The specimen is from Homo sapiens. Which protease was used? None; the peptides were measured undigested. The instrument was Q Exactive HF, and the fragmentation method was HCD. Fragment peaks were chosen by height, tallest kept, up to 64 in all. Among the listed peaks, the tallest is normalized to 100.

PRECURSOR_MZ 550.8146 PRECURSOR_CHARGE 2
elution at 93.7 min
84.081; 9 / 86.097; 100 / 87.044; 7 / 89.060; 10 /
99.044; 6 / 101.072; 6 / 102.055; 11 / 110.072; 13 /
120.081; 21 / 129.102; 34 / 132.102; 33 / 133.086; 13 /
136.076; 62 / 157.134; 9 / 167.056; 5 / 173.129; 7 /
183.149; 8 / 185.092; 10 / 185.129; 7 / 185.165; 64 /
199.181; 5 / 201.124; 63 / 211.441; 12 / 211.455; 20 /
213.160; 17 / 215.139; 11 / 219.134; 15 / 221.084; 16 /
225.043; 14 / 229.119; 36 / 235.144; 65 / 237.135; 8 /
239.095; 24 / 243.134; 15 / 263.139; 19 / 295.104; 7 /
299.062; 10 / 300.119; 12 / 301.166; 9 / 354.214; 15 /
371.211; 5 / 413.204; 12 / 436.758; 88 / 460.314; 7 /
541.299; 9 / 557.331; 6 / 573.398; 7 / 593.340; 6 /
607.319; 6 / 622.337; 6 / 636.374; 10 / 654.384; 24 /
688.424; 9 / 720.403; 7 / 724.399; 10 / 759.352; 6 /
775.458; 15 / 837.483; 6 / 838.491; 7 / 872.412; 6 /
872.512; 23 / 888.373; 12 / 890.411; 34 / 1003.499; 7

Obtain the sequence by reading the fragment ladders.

The precursor sits at m/z 550.8146 with charge 2+, so the neutral mass is 1099.615 Da.

y ladder (C-terminus first), start = water + proton (19.018):
y1 132.102: +113.084 = L/I
y2 219.134: +87.032 = S
y4 460.314: +241.180 = tentatively K + L/I, order unknown
y5 573.398: +113.084 = L/I
y6 688.424: +115.026 = D
y7 775.458: +87.034 = S
y8 872.512: +97.054 = P
Gap from the last y ion to MH+: 228.11 = tentatively D + L/I, or E + V, or M + P, order unknown

Reading the b ions from the N-terminus, with a proton (1.007) as the start:
b2 229.119: +228.112 = tentatively D + L/I, or E + V, or M + P, order unknown
b4 413.204: +184.085 = tentatively P + S, order unknown

Result: [228.112 Da]PSDL[241.180 Da]SL, incomplete where a mass is shown. L is written for L/I.

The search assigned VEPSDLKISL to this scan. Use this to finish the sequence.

- VE: calculated 228.111, observed 228.112
- KI: calculated 241.179, observed 241.180
Its calculated mass is 1099.612 Da, and the precursor gives 1099.615.

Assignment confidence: very high
Fragment assignments: immonium K-NH3 (84.081) | immonium L/I (86.097) | immonium E (102.055) | y1 (132.102) | a2 (201.124) | y2 (219.134) | b2 (229.119) | int PSD (300.119) | b4 (413.204) | y8²⁺ (436.758) | y4 (460.314) | int PSDLK (541.299) | y5 (573.398) | int PSDLKI (654.384) | y6 (688.424) | y7 (775.458) | y8 (872.512)